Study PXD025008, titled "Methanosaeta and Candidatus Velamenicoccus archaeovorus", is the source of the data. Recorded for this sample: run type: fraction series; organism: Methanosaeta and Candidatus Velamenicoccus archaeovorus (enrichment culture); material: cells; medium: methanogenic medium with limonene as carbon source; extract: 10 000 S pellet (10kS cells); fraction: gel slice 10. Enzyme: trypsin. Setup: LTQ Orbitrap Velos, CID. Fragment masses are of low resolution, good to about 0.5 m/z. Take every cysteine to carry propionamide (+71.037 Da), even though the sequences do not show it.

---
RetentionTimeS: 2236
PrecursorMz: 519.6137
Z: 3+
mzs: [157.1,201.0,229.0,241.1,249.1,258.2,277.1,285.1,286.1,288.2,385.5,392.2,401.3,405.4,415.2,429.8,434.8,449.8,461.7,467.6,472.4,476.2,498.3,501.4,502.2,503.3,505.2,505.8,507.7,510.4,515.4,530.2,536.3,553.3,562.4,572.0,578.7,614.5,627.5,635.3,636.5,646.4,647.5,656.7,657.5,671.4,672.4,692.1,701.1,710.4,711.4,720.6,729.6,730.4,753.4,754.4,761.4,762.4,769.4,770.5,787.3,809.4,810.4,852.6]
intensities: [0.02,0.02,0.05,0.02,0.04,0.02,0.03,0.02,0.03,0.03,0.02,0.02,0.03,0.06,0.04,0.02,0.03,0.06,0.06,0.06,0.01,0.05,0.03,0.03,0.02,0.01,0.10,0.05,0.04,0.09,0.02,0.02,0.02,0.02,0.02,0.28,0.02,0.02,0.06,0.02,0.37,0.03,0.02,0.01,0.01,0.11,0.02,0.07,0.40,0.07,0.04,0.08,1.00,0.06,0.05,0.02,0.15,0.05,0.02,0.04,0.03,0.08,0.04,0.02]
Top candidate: VGEEDEKVGVNIIR [99%]
Molecular formula: C66H113N19O24; Precursor mass error: -0.8 ppm; Intensity explained: 61%; Cleavages seen: 11 of 13; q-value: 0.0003; Neutral mass: 1555.819 Da
Peak assignments:
729.6	y13++
701.1	y12++
636.5	y11++
572.0	y10++
671.4	y6+
505.2	y9-H2O++
720.6	y13-H2O++
449.8	y8++
770.5	y7+
415.2	b4+
787.3	b7+
286.1	b3+
498.3	y4-NH3+
288.2	y2+
401.3	y3+
530.2	b5+
672.4	y6+ isotope
614.5	y5+